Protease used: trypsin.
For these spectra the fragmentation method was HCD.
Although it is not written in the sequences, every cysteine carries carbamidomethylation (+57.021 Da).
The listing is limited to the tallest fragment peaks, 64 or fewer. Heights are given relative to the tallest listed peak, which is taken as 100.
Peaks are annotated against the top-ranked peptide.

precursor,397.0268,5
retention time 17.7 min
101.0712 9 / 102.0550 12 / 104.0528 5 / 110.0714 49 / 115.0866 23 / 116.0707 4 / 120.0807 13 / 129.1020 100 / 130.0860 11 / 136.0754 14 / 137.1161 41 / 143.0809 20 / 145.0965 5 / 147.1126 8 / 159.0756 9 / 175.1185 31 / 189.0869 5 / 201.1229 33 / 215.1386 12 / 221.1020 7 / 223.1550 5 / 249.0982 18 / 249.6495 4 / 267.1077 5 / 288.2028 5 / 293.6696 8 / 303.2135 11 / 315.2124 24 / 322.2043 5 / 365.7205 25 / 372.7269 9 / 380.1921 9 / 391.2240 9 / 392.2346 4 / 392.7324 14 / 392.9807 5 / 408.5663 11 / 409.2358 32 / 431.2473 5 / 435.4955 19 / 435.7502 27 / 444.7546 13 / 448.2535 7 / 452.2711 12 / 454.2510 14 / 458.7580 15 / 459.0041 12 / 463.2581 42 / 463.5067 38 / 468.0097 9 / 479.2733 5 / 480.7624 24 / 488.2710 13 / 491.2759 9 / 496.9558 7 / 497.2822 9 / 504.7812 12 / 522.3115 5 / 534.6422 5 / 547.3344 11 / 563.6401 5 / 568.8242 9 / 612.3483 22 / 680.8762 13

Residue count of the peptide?
16 residues.

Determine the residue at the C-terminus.
R, arginine.

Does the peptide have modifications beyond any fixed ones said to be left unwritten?
No modification to report.

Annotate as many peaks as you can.
110.0714 H immonium, 175.1185 y1, 612.3483 y10^2, 454.2510 y11^3, 120.0807 F immonium, 680.8762 y11^2, 504.7812 y8^2, 215.1386 a2, 102.0550 E immonium, 303.2135 y2, 408.5663 y10^3, 568.8242 y9^2, 380.1921 b3, 496.9558 y12^3, 534.6422 y13^3

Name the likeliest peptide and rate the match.
IEHIKHSKSRDSFLKR
Confidence: secure

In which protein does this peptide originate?
Large ribosomal subunit protein eL21 (RPL21, P46778), residues 93 to 108.

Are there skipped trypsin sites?
4 found, after K5, K8, R10 and K15.

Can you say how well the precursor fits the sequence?
m/z (calc) = 397.0276; error = -2.1 ppm.

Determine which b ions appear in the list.
b3.